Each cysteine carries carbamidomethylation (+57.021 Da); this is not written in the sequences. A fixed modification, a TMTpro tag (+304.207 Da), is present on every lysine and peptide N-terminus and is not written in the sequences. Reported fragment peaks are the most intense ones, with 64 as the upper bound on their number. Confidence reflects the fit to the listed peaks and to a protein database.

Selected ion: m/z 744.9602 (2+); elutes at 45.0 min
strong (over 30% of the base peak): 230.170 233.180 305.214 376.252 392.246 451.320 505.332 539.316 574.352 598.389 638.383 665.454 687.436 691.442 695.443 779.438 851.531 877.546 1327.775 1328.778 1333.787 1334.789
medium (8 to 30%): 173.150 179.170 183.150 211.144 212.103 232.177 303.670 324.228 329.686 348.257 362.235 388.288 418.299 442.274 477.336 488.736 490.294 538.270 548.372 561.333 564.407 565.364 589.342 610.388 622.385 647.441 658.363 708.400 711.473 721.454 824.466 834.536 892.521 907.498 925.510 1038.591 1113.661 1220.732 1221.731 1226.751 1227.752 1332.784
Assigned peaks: 451.320: y(1) +K | 564.407: y(2) +L | 665.454: y(3) +T | 851.531: y(4) +W | 1113.661: y(6) +YV | 376.252: b(1) +A | 539.316: b(2) +Y | 638.383: b(3) +V | 824.466: b(4) +W | 925.510: b(5) +T | 1038.591: b(6) +L | 647.441: y(3)-H2O | 907.498: b(5)-H2O | 348.257: a(1) | 610.388: a(3) | 305.214: intact tag
Candidate peptides:
1. AYVWTLK (high)
Chemical formula: C60[13C]14H115N11[15N]4O16 | Calculated monoisotopic mass: 1487.8997 Da | Error: +4.1 ppm | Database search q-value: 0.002 | Observed mass: 1487.906 Da | Termini: one end was not made by the enzyme | Order not shown by the fragments: none

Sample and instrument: Sample organism: Homo sapiens. The digest was prepared with trypsin. Spectra from Q Exactive HF, fragmentation method HCD.